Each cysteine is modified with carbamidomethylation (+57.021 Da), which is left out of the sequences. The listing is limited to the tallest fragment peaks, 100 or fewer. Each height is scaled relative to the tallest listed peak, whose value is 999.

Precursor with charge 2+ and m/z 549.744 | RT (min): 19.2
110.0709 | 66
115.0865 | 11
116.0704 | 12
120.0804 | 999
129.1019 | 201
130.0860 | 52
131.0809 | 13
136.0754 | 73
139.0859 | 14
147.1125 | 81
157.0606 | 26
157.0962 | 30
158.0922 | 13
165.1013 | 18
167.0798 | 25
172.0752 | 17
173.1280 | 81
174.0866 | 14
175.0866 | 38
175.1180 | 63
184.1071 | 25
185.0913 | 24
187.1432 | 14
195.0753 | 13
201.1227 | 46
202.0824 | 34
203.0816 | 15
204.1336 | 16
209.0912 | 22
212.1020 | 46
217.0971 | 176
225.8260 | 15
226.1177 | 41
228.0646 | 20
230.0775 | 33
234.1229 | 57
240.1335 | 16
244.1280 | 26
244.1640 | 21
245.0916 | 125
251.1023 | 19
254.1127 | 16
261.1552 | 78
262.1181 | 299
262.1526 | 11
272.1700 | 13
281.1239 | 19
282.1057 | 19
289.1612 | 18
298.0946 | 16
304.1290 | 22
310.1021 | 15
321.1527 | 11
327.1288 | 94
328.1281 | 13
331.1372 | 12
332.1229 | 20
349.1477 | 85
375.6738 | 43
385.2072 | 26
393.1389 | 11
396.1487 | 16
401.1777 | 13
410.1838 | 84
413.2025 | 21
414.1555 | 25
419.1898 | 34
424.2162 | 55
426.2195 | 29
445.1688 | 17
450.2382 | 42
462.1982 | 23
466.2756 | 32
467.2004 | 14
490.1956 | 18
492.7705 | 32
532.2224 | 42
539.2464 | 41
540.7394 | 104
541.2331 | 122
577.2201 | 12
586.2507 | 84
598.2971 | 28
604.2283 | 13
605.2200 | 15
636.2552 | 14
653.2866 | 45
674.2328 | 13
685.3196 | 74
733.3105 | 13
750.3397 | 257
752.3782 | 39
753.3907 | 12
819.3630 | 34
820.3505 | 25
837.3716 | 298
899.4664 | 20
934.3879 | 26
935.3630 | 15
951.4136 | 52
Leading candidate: FNSPNDYNK - almost certain, 99%
Modified residues: none; Formula: C48H67N13O17; Calculated monoisotopic mass: 1097.4778 Da; Cleavages seen: 8 of 8; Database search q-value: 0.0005; Source protein: AT-rich interactive domain-containing protein 2 (ARID2, Q68CP9); Position in protein: 152-160; Precursor neutral mass: 1097.473 Da; Termini: one end was not made by the enzyme
Explained peaks: 120.0804 Imm-F; 262.1181 b2; 837.3716 y7; 750.3397 y6; 129.1019 y1-H2O; 245.0916 b2-NH3; 541.2331 parent-NH3(2+); 540.7394 parent-H2O(2+); 327.1288 int PND; 349.1477 b3; 410.1838 y7-H2O(2+); 147.1125 y1; 261.1552 y2; 136.0754 Imm-Y; 234.1229 a2; 424.2162 y3; 130.0860 y1-NH3; 951.4136 y8; 212.1020 int PN; 653.2866 y5; 375.6738 y6(2+); 539.2464 y4; 419.1898 y7(2+); 819.3630 y7-H2O; 202.0824 int NS; 230.0775 int ND; 157.0962 int SP-CO; 244.1280 y2-NH3; 934.3879 y8-NH3; 184.1071 int PN-CO; 820.3505 y7-NH3; 167.0798 int SP-H2O; 185.0913 int SP; 332.1229 b3-NH3; 490.1956 int PNDY; 467.2004 y8-H2O(2+); 174.0866 int NS-CO; 636.2552 y5-NH3; 733.3105 y6-NH3; 331.1372 b3-H2O; 393.1389 int NDY; 321.1527 a3

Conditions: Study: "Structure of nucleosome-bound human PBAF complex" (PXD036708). This one is from Homo sapiens. Recorded for this sample: strain: Expi293F; material: purified recombinant PBAF complex bound to acetylated nucleosome; treatment: DSS cross-linking with ADP-BeF3. Proteins were subjected to digestion with trypsin. Instrument = Q Exactive; fragmentation = HCD.